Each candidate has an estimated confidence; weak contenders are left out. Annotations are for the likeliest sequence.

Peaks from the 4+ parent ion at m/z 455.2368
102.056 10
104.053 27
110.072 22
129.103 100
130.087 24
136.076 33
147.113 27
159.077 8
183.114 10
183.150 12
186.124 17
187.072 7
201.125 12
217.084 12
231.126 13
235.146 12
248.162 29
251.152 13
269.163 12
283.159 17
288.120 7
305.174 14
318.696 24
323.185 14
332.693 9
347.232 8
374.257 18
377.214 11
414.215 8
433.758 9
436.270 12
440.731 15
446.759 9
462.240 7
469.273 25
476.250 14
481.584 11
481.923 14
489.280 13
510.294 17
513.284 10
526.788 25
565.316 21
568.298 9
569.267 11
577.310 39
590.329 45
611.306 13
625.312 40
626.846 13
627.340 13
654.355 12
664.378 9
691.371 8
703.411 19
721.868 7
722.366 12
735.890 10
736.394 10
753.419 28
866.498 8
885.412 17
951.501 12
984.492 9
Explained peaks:
- y1 +K, 147.113
- y3 +AR, 374.257
- y4 +D, 489.280
- y5 +T, 590.329
- y6 +L, 703.411
- y6+++, 235.146
- y13++, 721.868
- b4, 513.284
- b9, 984.492
- y1-H2O, 129.103
- y1-NH3, 130.087
- int(TDA), 288.120
- int(YIH), 414.215
- M immonium, 104.053
- H immonium, 110.072
- Y immonium, 136.076
- y13++ isotope, 722.366
Top hit: VYIHVADADMLTDARK (99%)
Mods: none | Formula: C79H128N22O25S | Calculated monoisotopic mass: 1816.9142 Da | Mass error: +2.2 ppm | Intensity explained: 37% | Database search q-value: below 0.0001 | Organism: Acididesulfobacillus acetoxydans | Order not fixed by the main ion series: V1-I3, V5-D9, A14-R15
Looks chimeric with: GKHIEVTDALKDYVTK (4+), giving b2 186.124, y2 248.162, b3 323.185, y3 347.232, b4 436.270, y4 510.294, b5 565.316, b6 664.378, y6 753.419, y7 866.498, b9 951.501

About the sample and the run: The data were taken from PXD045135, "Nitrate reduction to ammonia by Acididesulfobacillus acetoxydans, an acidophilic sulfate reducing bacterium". This one is from Acididesulfobacillus acetoxydans. Sample details: strain: DSM 29876; material: cells; medium: anoxic basal medium with glycerol and yeast extract; time: mid-exponential phase; treatment: nitrate as electron acceptor (20 mM nitrate). Protein digestion was performed with trypsin. The spectra come from Orbitrap Exploris 480, and fragmentation was by HCD.